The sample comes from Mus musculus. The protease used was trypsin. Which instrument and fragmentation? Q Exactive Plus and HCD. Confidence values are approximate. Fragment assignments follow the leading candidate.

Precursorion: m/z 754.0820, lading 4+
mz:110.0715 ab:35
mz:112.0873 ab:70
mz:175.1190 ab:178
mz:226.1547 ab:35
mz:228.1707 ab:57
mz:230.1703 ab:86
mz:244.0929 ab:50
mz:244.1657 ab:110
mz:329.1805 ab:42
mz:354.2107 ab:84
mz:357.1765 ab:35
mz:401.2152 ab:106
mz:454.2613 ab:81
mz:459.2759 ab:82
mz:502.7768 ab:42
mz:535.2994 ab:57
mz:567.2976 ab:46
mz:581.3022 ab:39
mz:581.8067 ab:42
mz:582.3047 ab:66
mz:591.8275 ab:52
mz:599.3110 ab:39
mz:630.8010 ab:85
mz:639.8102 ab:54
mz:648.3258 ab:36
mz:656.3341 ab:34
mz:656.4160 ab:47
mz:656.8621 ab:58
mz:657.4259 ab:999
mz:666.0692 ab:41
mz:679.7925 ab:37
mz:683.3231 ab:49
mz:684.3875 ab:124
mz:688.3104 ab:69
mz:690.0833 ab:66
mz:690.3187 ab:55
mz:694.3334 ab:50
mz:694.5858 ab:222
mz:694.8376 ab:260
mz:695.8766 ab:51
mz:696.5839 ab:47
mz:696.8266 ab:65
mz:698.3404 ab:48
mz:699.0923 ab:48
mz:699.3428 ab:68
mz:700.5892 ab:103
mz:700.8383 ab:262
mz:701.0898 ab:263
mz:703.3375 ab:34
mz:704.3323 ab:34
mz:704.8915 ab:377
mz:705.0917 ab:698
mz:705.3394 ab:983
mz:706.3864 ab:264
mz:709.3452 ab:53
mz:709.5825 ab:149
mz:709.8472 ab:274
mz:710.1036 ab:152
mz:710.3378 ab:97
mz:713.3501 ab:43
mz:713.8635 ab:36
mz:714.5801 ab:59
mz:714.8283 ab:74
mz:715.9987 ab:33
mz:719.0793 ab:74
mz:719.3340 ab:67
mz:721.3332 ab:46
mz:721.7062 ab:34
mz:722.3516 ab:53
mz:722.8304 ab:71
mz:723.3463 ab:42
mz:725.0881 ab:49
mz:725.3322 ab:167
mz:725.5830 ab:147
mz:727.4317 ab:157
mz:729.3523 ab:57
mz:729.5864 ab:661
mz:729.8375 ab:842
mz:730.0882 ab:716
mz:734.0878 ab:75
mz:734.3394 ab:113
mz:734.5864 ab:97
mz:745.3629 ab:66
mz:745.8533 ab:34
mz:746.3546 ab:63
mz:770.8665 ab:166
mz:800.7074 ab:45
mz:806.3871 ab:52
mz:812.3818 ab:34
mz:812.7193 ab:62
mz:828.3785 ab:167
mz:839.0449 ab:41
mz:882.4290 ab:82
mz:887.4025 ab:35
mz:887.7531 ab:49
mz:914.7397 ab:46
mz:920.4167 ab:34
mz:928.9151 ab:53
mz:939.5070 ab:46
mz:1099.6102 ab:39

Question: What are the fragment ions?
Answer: 110.07 [Imm-H]; 112.09 [Imm-R-NH3]; 175.12 [y1]; 230.17 [cleaved tag]; 354.21 [b4(2+)]; 401.22 [y3]; 454.26 [b2]; 502.78 [b7(2+)]; 567.30 [b8(2+)]; 581.30 [y5-H3PO4]; 630.80 [y10-H3PO4(2+)]; 679.79 [y10(2+)]; 688.31 [y11-H3PO4(2+)]; 713.35 [b10(2+)]; 723.35 [b16(3+)]; 729.59 [precursor-H3PO4(4+)]; 729.84 [precursor-H3PO4(4+)+i]; 730.09 [precursor-H3PO4(4+)+2i]; 770.87 [b11(2+)]; 828.38 [b12(2+)]

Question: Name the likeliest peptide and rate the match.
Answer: [TMT6plex]-SHPRPAEEYEDDAERRS[Phospho]PT[Phospho]PER
Confidence: confident, 99%

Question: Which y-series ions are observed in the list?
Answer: y1, y3 and y10.

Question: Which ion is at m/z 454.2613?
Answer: mz=454.2613; ion=b2; description=the first 2 residues (SH), charge 1+